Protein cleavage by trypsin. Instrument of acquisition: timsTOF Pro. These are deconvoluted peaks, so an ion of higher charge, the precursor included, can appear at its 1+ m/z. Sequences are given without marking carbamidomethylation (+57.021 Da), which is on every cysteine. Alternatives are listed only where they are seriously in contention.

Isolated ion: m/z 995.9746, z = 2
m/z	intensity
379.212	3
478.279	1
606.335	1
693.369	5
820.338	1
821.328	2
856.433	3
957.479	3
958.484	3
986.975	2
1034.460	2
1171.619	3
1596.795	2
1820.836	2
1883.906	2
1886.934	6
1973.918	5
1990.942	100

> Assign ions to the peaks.
379.21 y3
478.28 y4
606.34 y5
693.37 y6
856.43 y7
957.48 y8
1171.62 y9
1820.84 y14
820.34 b7
1034.46 b8
986.98 prec-H2O^2+
1990.94 prec

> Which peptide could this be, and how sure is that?
GLTDCCLK[hydroxyisobutyryl]TYSQVGFR
Certainty: probable
Lower-ranked matches: nothing close

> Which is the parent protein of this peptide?
Mitochondrial ornithine transporter 1 (Slc25a15, Q9WVD5), residues 46 to 61.

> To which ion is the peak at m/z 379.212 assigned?
That peak, m/z 379.212, is y3: the last 3 residues (GFR), charge 1+.

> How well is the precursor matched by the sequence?
The m/z calculates to 995.9717, so the error is +2.9 ppm.

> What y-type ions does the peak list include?
y3, y4, y5, y6, y7, y8, y9 and y14.